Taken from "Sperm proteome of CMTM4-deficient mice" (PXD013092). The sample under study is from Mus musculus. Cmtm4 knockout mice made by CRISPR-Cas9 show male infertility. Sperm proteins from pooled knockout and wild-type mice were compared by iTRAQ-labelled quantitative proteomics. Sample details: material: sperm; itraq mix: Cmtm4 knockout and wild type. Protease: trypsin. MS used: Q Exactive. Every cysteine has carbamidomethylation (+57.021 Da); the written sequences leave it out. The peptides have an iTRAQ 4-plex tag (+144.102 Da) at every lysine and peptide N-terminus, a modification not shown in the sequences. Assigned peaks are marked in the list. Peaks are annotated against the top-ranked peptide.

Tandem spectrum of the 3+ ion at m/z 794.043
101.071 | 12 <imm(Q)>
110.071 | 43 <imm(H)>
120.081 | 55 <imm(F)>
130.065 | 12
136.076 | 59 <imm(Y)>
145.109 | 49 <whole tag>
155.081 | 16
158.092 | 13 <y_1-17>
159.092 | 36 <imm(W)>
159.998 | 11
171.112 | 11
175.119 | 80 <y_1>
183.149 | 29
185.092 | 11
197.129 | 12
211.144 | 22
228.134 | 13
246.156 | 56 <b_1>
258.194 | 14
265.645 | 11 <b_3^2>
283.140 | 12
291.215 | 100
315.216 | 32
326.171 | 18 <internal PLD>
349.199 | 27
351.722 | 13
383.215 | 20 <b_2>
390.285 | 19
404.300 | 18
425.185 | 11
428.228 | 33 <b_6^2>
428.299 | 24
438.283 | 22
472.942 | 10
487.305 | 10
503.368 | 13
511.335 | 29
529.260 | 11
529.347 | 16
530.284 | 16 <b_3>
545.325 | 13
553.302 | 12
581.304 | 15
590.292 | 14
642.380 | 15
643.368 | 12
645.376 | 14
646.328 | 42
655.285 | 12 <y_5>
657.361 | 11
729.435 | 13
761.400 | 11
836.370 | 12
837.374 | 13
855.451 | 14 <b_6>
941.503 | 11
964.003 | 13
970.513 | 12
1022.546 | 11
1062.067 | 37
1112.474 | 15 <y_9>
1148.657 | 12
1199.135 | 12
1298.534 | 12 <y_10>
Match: THFPLDVQWNDLDYMDAR
Conf.: very likely
Matched intensity: 40% | Precursor neutral mass: 2379.107 Da